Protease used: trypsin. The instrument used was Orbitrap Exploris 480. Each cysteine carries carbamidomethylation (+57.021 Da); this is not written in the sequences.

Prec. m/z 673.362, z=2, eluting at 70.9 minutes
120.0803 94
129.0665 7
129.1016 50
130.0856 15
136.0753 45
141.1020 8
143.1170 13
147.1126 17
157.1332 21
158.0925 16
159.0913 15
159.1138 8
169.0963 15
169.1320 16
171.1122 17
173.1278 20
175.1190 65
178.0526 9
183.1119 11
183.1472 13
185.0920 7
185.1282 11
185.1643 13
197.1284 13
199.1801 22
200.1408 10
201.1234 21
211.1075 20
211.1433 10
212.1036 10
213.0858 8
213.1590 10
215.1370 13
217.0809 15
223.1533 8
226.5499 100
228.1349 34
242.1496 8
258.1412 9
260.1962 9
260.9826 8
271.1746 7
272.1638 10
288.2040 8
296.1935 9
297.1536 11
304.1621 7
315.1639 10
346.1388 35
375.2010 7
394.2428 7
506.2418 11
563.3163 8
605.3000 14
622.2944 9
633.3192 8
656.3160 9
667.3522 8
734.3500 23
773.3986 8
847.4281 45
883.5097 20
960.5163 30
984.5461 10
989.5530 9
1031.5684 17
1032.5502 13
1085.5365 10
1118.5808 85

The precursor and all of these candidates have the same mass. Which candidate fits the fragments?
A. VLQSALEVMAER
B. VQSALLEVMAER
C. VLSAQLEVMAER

Select B (VQSALLEVMAER). Ion matches (b and y): 8 for A, 12 for B and 8 for C.

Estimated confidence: firm
Peak annotations: 175.1190 is y1, 304.1621 is y2, 375.2010 is y3, 506.2418 is y4, 605.3000 is y5, 734.3500 is y6, 847.4281 is y7, 960.5163 is y8, 1031.5684 is y9, 1118.5808 is y10, 228.1349 is b2, 315.1639 is b3, 158.0925 is y1-NH3, 211.1075 is b2-NH3, 297.1536 is b3-H2O, 200.1408 is a2